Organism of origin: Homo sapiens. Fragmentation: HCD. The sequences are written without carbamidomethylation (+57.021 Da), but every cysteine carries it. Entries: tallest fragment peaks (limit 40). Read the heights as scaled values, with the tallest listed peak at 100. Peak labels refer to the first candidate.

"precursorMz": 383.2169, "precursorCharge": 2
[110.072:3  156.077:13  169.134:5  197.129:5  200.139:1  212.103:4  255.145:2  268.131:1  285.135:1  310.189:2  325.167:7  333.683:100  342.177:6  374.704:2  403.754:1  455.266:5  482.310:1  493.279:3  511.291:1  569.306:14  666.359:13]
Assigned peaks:
| m/z | ion |
|---|---|
| 110.072 | imm(H) |
| 156.077 | y1 |
| 169.134 | a2 |
| 197.129 | b2 |
| 212.103 | internal PN |
| 255.145 | y2 |
| 325.167 | y6-NH3++ |
| 333.683 | y6++ |
| 342.177 | y3 |
| 374.704 | p-NH3++ |
| 455.266 | y4 |
| 493.279 | b5-H2O |
| 511.291 | b5 |
| 569.306 | y5 |
| 666.359 | y6 |
Candidate: VPNISVH
Conf.: confident, 99%
Mods: none; Calculated mass: 764.4181 Da; Mass error: +1.5 ppm; Residues whose order the peaks leave open: none